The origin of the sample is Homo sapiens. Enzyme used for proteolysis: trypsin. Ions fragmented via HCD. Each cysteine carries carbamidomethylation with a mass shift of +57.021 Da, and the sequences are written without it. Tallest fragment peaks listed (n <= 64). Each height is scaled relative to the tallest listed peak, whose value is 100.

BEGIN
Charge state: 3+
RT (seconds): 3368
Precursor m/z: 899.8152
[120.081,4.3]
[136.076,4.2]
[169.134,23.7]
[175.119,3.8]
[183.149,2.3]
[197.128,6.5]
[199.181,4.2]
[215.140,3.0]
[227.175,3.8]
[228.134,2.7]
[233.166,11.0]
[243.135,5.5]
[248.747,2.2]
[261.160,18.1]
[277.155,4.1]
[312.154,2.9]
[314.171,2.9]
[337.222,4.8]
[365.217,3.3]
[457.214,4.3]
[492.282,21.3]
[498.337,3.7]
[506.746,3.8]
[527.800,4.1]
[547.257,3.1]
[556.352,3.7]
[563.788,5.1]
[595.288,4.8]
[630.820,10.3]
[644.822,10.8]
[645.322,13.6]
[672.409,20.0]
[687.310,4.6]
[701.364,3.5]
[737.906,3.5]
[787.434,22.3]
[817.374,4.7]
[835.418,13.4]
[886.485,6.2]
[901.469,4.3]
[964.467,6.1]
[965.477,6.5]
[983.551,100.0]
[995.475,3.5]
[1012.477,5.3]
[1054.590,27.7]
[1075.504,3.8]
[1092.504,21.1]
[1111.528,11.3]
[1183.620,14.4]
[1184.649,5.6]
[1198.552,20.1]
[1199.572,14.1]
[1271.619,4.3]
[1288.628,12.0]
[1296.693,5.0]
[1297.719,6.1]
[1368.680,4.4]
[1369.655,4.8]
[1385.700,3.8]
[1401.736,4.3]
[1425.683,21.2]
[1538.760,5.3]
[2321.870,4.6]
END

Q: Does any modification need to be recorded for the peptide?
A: The answer is no.

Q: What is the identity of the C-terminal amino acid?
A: R, arginine.

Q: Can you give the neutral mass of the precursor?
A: 2696.424 Da; that is (m/z − 1.00728) times 3.

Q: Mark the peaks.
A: imm F 120.08; imm Y 136.08; int(PV-CO) 169.13; y1 175.12; int(PV) 197.13; int(LL-CO) 199.18; int(LE-CO) 215.14; int(LL) 227.18; int(LE) 243.14; b2 277.16; int(PVD) 312.15; int(LEA) 314.17; y9++ 492.28; y4 498.34; y10++ 527.80; y6 672.41; y7 787.43; b7-NH3 817.37; y8 886.49; y9 983.55; y10 1054.59; b10-NH3 1075.50; b10 1092.50; y11 1183.62; b12-NH3 1271.62; b12 1288.63; y12 1296.69; b13 1401.74

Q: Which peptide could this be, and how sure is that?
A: LYPANFQGSNPVLLEAPVDSSPLIR - confident, 99%

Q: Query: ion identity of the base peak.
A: Assignment for m/z 983.551: y9, i.e. the last 9 residues (PVDSSPLIR), charge 1+.

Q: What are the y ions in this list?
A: y1, y4, y6, y7, y8, y9, y10, y11 and y12.

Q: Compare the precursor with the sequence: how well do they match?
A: The calculated m/z comes out at 899.8131, for an error of +2.4 ppm.

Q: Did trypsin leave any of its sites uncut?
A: Count: 0.